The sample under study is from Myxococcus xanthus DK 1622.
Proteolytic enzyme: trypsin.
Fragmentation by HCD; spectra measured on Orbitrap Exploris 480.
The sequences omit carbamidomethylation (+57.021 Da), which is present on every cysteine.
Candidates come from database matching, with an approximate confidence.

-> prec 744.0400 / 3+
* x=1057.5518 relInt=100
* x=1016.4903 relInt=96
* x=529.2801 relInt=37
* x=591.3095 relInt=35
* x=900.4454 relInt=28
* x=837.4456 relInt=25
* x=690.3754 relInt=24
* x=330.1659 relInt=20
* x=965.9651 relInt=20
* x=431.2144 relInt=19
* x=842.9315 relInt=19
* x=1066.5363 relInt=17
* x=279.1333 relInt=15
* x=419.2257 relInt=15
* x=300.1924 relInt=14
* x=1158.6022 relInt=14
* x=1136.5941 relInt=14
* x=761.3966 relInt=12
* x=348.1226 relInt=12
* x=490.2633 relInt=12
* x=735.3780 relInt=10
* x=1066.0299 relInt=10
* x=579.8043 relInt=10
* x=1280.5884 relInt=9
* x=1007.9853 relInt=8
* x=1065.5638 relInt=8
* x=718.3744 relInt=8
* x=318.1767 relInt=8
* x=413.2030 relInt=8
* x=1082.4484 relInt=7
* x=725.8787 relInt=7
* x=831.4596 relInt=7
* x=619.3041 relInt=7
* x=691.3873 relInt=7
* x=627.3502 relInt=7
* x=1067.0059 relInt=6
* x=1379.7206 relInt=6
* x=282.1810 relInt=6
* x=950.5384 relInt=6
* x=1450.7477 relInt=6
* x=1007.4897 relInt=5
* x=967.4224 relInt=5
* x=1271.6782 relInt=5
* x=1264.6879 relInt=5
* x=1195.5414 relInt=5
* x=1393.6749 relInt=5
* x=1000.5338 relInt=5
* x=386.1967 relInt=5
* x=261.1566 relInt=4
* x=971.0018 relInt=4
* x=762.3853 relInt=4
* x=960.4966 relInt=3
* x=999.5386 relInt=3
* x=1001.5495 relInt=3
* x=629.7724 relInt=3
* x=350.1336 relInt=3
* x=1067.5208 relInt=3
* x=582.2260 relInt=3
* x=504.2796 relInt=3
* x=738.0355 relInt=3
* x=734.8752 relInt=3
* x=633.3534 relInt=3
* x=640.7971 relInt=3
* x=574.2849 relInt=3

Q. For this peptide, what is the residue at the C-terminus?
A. That is lysine (K).

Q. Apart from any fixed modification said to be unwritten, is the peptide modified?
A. None.

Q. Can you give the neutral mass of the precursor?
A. 2229.098 Da, from (m/z − 1.00728) × 3.

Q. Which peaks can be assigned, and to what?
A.
y2	261.1566
y3	318.1767
y4	419.2257
y5	490.2633
y6	591.3095
y7	690.3754
y8	837.4456
y9	950.5384
y10	1065.5638
y11	1136.5941
y12	1264.6879
y13	1379.7206
y14	1450.7477
y14^2	725.8787
y15^2	761.3966
y16^2	842.9315
y17^2	900.4454
y18^2	965.9651
y19^2	1016.4903
y20^2	1066.0299
b3	300.1924
b12	1280.5884
b12^2	640.7971
b13	1393.6749
y6-NH3	574.2849
y19-H2O^2	1007.4897
y19-NH3^2	1007.9853
b3-H2O	282.1810
parent-H2O^3	738.0355
internal TMD	348.1226
internal DYA	350.1336
y20^2+i	1066.5363

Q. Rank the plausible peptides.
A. VVTMDYAADKADIFVTATGNK (confident, 99%)

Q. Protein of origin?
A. Adenosylhomocysteinase (ahcY, Q1CY84), residues 304 to 324.

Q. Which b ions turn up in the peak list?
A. b3, b12 and b13.